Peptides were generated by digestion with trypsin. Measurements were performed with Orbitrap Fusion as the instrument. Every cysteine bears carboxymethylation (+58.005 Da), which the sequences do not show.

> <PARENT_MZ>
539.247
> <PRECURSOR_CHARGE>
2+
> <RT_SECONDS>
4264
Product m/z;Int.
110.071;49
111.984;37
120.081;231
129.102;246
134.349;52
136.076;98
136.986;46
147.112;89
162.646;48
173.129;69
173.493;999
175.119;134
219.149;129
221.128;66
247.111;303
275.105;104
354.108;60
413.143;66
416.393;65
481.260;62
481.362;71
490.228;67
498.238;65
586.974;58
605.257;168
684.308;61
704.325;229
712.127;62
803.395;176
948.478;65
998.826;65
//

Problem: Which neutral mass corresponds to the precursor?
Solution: First m/z − 1.00728, then × 2: 1076.479 Da.

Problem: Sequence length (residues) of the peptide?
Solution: It contains 9 residues.

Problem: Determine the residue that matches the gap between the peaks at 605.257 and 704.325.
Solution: Gap of 99.068 observed, consistent with residue mass 99.068 for valine (V).

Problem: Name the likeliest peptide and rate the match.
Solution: CLVVDEADR (prob. 0.99)

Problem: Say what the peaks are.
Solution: 247.111: a2 | 704.325: y6 | 803.395: y7 | 605.257: y5 | 175.119: y1 | 275.105: b2 | 490.228: y4

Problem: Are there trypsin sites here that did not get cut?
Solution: No missed cleavages.

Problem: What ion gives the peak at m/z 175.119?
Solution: The annotation at m/z 175.119 is y1, which stands for the last residue (R), charge 1+.

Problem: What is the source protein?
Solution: ATP-dependent RNA helicase DDX24 (DDX24, Q9GZR7), residues 467 to 475.

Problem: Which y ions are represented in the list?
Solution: y1, y4, y5, y6 and y7.